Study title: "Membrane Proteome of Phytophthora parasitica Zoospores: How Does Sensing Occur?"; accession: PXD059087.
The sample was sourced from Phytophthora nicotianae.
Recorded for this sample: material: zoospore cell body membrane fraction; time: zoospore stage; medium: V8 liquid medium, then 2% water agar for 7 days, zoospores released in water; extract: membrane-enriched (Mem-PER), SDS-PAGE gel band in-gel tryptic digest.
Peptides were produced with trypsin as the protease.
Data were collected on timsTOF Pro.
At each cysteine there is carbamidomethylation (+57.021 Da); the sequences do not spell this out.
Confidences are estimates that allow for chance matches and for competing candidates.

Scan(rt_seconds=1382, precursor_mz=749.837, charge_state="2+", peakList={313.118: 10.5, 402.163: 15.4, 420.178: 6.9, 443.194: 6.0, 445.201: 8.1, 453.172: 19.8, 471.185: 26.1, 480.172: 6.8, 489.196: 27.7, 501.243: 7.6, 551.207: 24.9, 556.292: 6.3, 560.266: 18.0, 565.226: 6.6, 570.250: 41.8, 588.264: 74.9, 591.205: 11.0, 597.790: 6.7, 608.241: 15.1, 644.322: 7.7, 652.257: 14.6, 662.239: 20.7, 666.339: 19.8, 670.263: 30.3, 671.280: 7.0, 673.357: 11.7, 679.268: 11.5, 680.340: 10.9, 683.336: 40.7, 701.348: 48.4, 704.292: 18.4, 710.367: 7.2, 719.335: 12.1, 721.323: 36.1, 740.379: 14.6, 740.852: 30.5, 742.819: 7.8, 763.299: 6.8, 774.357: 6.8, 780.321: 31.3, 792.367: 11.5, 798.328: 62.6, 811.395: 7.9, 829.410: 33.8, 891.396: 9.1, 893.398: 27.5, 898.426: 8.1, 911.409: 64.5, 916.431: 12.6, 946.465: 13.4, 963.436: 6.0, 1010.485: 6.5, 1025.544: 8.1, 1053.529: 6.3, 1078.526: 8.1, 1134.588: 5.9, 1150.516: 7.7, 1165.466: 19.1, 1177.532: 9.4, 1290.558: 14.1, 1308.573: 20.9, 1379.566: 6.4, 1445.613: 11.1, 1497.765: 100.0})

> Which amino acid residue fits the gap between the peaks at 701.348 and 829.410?
Spacing 128.062 -> glutamine (Q), residue mass 128.059.

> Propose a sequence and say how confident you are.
{"SADGSAVIQSYNDAT": "99%"}

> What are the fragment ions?
588.264 is b7, 911.409 is y8, 798.328 is y7, 701.348 is b8, 570.250 is b7-H2O, 683.336 is b8-H2O, 829.410 is b9, 780.321 is y7-H2O, 670.263 is y6, 489.196 is b6, 893.398 is y8-H2O, 471.185 is b6-H2O, 1308.573 is b13, 560.266 is a7, 402.163 is y4-H2O, 652.257 is y6-H2O, 1290.558 is b13-H2O, 916.431 is b10, 673.357 is a8, 313.118 is b4-H2O, 898.426 is b10-H2O, 811.395 is b9-H2O, 1150.516 is y11-H2O, 420.178 is y4, 480.172 is SYND internal, 565.226 is y5-H2O, 1010.485 is y9